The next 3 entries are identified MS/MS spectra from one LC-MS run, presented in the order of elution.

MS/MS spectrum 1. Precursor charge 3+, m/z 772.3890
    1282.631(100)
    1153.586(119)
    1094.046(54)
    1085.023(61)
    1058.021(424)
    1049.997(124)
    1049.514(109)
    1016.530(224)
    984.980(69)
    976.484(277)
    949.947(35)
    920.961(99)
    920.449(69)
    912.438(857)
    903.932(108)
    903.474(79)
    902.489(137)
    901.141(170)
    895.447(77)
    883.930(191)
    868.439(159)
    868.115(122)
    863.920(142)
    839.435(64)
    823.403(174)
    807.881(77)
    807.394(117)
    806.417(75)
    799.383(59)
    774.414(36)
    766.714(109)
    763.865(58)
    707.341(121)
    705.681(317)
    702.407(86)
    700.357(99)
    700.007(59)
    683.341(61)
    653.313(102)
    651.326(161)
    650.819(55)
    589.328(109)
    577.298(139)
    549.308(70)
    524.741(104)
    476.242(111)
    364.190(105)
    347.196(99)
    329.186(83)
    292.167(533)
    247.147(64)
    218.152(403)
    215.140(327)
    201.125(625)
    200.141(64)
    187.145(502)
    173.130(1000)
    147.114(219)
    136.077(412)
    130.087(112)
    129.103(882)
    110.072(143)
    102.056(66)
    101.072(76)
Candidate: TVYKGPNC(+57.02)IEHNEALLEEAK
Est. probability: 99%
Competing matches: n/a
Residues the ladder does not order: T1-V2, P6-I9, E13-A14
What each peak is: y1 at 147.114 | y2 at 218.152 | y3 at 347.196 | y4 at 476.242 | y5 at 589.328 | y6 at 702.407 | y8 at 902.489 | y9 at 1016.530 | y10 at 1153.586 | y10²⁺ at 577.298 | y11 at 1282.631 | y15²⁺ at 883.930 | y16²⁺ at 912.438 | y17²⁺ at 976.484 | y17³⁺ at 651.326 | y18²⁺ at 1058.021 | y18³⁺ at 705.681 | b2 at 201.125 | b3 at 364.190 | b5 at 549.308 | b12²⁺ at 707.341 | b15²⁺ at 863.920 | b16²⁺ at 920.449 | b17²⁺ at 984.980 | b18²⁺ at 1049.514 | b19²⁺ at 1085.023 | y1-H2O at 129.103 | y1-NH3 at 130.087 | y2-H2O at 200.141 | y3-H2O at 329.186 | y16-NH3²⁺ at 903.932 | a2 at 173.130 | p-NH3³⁺ at 766.714 | internal YK at 292.167 | imm(E) at 102.056 | imm(H) at 110.072 | imm(Y) at 136.077

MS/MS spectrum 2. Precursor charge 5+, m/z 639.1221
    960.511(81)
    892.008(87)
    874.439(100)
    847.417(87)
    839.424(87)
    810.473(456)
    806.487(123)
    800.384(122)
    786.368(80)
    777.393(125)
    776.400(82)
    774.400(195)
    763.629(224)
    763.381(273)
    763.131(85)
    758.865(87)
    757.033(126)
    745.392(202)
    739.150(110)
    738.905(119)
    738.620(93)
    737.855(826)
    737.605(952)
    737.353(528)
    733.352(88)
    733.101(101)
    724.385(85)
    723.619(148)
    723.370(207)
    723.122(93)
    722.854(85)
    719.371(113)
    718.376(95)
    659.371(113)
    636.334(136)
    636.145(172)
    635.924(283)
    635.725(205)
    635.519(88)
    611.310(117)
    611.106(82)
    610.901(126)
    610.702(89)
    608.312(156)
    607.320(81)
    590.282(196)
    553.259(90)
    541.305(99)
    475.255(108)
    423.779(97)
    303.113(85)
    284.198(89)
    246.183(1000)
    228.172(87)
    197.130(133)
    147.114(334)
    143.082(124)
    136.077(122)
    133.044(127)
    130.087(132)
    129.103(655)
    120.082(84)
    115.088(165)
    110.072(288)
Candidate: AAC(+57.02)HLKLEDYDKAETEASKAIEKDGGDVK
Est. probability: 90%
Competing matches: n/a
Residues the ladder does not order: H4-L5, K6-E8, D9-K12, A13-E14, T15-A20, G25-D27
What each peak is: y1 at 147.114 | y2 at 246.183 | y5 at 475.255 | y6 at 590.282 | y7 at 718.376 | y8 at 847.417 | y9 at 960.511 | y15²⁺ at 774.400 | y17²⁺ at 874.439 | y21³⁺ at 757.033 | y27⁵⁺ at 610.702 | b2 at 143.082 | b3 at 303.113 | b5 at 553.259 | b12²⁺ at 722.854 | y1-H2O at 129.103 | y1-NH3 at 130.087 | y2-H2O at 228.172 | a2 at 115.088 | p-H2O⁵⁺ at 635.519 | imm(H) at 110.072 | imm(C(cam)) at 133.044 | imm(Y) at 136.077 | y27⁵⁺ iso1 at 610.901 | y27⁵⁺ iso2 at 611.106 | y27⁵⁺ iso3 at 611.310 | p-H2O⁵⁺ iso1 at 635.725 | p-H2O⁵⁺ iso2 at 635.924

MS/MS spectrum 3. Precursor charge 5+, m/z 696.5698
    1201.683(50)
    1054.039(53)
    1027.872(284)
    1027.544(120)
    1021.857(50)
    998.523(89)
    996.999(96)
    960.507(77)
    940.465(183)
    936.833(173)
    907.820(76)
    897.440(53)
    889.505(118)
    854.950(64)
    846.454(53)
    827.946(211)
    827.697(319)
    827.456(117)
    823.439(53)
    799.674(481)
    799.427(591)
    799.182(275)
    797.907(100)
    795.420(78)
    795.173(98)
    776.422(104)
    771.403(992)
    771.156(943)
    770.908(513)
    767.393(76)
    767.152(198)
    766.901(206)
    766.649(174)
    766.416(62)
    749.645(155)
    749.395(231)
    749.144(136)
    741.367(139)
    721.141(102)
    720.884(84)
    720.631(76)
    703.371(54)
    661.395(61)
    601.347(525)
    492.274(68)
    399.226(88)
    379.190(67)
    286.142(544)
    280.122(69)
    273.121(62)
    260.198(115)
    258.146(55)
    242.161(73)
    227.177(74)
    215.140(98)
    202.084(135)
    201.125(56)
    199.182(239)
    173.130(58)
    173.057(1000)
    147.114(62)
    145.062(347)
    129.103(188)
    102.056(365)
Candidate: (+43.01)-ELISNASDALDKIRYESLTDPSKLDSGKELK
Est. probability: 90%
Competing matches: n/a
Residues the ladder does not order: D8-D20, P21-K23, S26-E29
What each peak is: y1 at 147.114 | y2 at 260.198 | y6 at 661.395 | y7 at 776.422 | y8 at 889.505 | y11 at 1201.683 | y11²⁺ at 601.347 | y24³⁺ at 907.820 | y25³⁺ at 936.833 | y26³⁺ at 960.507 | y27³⁺ at 998.523 | y28³⁺ at 1027.544 | b1 at 173.057 | b2 at 286.142 | b3 at 399.226 | y1-H2O at 129.103 | a1 at 145.062 | a2 at 258.146 | internal SNA at 273.121 | imm(E) at 102.056 | y28³⁺ iso1 at 1027.872

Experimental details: Taxonomy: Homo sapiens. The protein sample was treated with trypsin for digestion. The method of fragmentation was HCD.